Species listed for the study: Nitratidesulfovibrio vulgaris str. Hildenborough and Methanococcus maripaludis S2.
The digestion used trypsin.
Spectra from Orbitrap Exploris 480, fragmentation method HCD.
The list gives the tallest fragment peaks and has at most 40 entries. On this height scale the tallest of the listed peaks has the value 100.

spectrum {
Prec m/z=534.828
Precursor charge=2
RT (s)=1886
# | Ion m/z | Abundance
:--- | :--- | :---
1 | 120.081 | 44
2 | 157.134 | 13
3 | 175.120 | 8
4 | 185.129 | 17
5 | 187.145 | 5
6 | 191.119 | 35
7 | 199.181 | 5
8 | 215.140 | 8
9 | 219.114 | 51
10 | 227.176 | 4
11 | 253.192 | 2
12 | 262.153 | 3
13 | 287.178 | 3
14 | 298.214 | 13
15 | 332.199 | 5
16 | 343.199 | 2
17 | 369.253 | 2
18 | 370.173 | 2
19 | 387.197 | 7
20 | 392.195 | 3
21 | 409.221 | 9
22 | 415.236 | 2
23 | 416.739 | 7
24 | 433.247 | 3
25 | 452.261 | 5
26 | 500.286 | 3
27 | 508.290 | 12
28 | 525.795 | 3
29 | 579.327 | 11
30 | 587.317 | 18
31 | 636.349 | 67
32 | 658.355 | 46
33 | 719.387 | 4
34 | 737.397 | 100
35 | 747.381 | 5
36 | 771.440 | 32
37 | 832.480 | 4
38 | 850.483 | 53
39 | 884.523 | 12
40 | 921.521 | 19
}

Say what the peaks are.
175.120,y1 +R
387.197,y3 +PD
500.286,y4 +L
587.317,y5 +S
658.355,y6 +A
771.440,y7 +L
884.523,y8 +L
185.129,b2 +AL
298.214,b3 +L
370.173,y3-NH3
157.134,a2

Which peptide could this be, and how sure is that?
ALLLASLPDR (99%)
Looks chimeric with: FALTGAVFSR, 2+, precursor 534.80. Ions: b2 219.114, y2 262.153, b3 332.199, y3 409.221, b4 433.247, y4 508.290, y5 579.327, y6 636.349, y7 737.397, y8 850.483, y9 921.521